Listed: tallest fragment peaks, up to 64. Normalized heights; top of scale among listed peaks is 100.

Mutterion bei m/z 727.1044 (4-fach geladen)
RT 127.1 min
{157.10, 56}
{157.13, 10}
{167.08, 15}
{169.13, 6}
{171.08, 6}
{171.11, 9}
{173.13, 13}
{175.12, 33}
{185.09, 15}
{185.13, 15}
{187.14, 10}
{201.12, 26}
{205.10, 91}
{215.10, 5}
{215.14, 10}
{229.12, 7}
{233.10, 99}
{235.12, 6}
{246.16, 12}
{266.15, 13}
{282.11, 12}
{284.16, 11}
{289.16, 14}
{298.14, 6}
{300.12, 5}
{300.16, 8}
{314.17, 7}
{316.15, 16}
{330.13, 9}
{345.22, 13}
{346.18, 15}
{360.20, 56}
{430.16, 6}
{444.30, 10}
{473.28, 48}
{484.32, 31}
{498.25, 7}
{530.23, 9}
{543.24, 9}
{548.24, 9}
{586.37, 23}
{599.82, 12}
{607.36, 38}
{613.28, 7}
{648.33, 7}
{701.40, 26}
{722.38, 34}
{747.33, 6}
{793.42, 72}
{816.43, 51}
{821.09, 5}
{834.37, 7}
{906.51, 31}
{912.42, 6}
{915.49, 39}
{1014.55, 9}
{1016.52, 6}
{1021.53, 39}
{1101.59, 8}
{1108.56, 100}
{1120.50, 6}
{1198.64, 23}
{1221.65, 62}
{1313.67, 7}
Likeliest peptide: IAENDFGSLGDTSTLADPSVVDDLIANR
Posterior probability: 0.99
Mods: none
Molecular formula: C123H197N33O48
Calculated mass: 2904.3989 Da
Precursor mass error: -3.6 ppm
Backbone bonds with an ion: 18 of 27
Source protein: Acetyl-coenzyme A synthetase (acs, Q5LSF5)
Precursor neutral mass: 2904.388 Da
Order not fixed by the main ion series: I1-A2, N4-D5, L9-A16
What each peak is:
- y1, 175.12
- y2, 289.16
- y3, 360.20
- y4, 473.28
- y5, 586.37
- y6, 701.40
- y7, 816.43
- y8, 915.49
- y9, 1014.55
- y10, 1101.59
- y11, 1198.64
- y11++, 599.82
- y12, 1313.67
- y22++, 1108.56
- b2, 185.13
- b3, 314.17
- b5, 543.24
- b7, 747.33
- b8, 834.37
- y12-H2O++, 648.33
- a2, 157.13
- int(PSV-H2O), 266.15
- int(DPS-H2O), 282.11
- int(PSV), 284.16
- int(DPS), 300.12
- int(LAD), 300.16
- int(VDD), 330.13
- int(AEND), 430.16
- int(PSVVDD), 613.28
Another precursor seems to contribute: TMLSDLADYVVAR [z=2] - b2 233.10, y2 246.16, y3 345.22, b3 346.18, y4 444.30, b5 548.24, y5 607.36, y6 722.38, y7 793.42, y8 906.51, y9 1021.53, y11 1221.65

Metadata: Species in the dataset: Alteromonas macleodii and Ruegeria pomeroyi DSS-3. Sample conditions: strain: DSS-3; material: cells; medium: acetate. Peptides were generated by digestion with trypsin. The measurements were made on Orbitrap Fusion.